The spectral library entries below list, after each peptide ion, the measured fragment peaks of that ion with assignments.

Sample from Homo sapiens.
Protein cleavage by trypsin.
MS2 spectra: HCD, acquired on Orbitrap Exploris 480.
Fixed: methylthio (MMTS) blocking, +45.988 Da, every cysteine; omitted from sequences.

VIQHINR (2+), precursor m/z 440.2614
110.071 = 333 = imm. H
112.087 = 45 = imm. R-NH3
120.080 = 397
129.066 = 42
129.102 = 201
130.086 = 146
131.118 = 62
136.075 = 433
147.112 = 260
157.134 = 69
175.119 = 390 = y1
185.131 = 42
185.164 = 997 = a2
197.129 = 83
199.180 = 44
213.159 = 175 = b2
215.138 = 96
221.103 = 72
223.107 = 673
233.166 = 62
239.107 = 84
242.150 = 82 = int(IQ)
248.115 = 49
249.097 = 170
249.159 = 46
251.101 = 138
260.196 = 128
270.156 = 209 = y4^2+
289.161 = 175 = y2
315.701 = 94
325.179 = 349
325.673 = 384 = y5-NH3^2+
326.171 = 112
334.185 = 102 = y5^2+
341.218 = 46 = b3
362.203 = 66
377.173 = 113
390.728 = 214 = y6^2+
397.229 = 102
402.247 = 251 = y3
403.243 = 55
431.731 = 105
461.251 = 56 = b4-NH3
497.297 = 52
510.266 = 85
517.309 = 252
522.278 = 57 = y4-NH3
539.304 = 787 = y4
604.330 = 50
618.317 = 115
619.335 = 59
623.348 = 85
630.393 = 502
632.332 = 43
638.313 = 57
649.357 = 78
650.338 = 275 = y5-NH3
652.323 = 44
666.323 = 53
667.362 = 999 = y5
742.394 = 55
751.391 = 114
765.412 = 71
780.449 = 156 = y6
Chance of being right: 99%